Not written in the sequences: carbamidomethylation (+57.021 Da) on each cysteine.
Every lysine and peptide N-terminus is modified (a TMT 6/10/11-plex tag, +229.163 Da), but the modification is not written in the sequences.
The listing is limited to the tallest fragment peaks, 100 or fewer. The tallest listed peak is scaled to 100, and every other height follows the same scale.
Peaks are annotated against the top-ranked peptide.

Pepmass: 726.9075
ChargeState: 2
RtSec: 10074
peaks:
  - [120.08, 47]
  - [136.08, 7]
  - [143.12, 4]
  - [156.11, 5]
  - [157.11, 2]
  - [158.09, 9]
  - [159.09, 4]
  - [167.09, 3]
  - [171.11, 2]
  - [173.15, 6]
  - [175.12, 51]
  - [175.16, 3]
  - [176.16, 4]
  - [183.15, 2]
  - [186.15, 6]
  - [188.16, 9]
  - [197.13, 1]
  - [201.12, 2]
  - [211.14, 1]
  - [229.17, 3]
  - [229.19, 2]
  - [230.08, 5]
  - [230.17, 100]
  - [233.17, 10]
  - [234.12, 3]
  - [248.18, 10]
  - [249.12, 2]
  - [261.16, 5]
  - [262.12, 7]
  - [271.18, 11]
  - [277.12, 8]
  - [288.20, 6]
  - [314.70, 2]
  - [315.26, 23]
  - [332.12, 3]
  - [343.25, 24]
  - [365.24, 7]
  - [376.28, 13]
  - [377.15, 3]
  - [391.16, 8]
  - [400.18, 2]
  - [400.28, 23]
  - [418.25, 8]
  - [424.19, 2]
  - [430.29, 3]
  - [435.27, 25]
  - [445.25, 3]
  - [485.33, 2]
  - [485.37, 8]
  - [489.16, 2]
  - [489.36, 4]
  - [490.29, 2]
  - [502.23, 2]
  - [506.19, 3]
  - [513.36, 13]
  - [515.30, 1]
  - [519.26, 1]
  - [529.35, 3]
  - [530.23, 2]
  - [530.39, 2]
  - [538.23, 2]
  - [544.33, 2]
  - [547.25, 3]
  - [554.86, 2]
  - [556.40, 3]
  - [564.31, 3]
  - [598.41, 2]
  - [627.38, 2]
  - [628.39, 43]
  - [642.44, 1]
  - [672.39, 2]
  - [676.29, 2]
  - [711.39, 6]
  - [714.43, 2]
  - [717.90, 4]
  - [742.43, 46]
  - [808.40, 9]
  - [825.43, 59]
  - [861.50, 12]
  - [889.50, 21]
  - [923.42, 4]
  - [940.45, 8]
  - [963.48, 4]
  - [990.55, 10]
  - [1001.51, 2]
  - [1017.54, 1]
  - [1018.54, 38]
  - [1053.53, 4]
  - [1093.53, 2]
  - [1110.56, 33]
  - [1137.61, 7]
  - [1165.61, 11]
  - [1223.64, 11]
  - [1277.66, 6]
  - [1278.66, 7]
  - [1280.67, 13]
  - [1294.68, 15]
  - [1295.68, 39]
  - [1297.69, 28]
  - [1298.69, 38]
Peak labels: 175.12 y1 +R, 288.20 y2 +I, 435.27 y3 +F, 564.31 y4 +E, 711.39 y5 +F, 825.43 y6 +N, 940.45 y7 +D, 1053.53 y8 +I, 1110.56 y9 +G, 343.25 b1 +L, 400.28 b2 +G, 513.36 b3 +I, 628.39 b4 +D, 742.43 b5 +N, 889.50 b6 +F, 1018.54 b7 +E, 1165.61 b8 +F, 157.11 y1-H2O, 158.09 y1-NH3, 271.18 y2-NH3, 418.25 y3-NH3, 808.40 y6-NH3, 923.42 y7-NH3, 1093.53 y9-NH3, 1001.51 b7-NH3, 315.26 a1, 485.37 a3, 714.43 a5, 861.50 a6, 990.55 a7, 1137.61 a8, 717.90 p-H2O²⁺, 143.12 int. GI-CO, 171.11 int. GI, 230.08 int. DN, 233.17 int. FI-CO, 234.12 int. NF-CO, 249.12 int. FE-CO, 261.16 int. FI, 262.12 int. NF, 277.12 int. FE, 377.15 int. DNF, 391.16 int. NFE, 400.18 int. GIDN, 424.19 int. FEF, 506.19 int. DNFE, 538.23 int. NFEF, 120.08 F immonium, 230.17 intact tag
Putative peptide: LGIDNFEFIR - near certain
Chemical formula: C65[13C]4H106N15[15N]O18
Calculated mass: 1451.7976 Da
Precursor error: +2.0 ppm
Intensity explained: 71%
Bond coverage: 9 of 9
Source protein: Protein kinase C eta type (PRKCH, P24723)
Observed mass: 1451.800 Da
Residues whose order the peaks leave open: none

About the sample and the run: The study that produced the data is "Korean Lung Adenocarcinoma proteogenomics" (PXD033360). organism=Homo sapiens. Protein cleavage by trypsin. These are HCD spectra acquired on Q Exactive.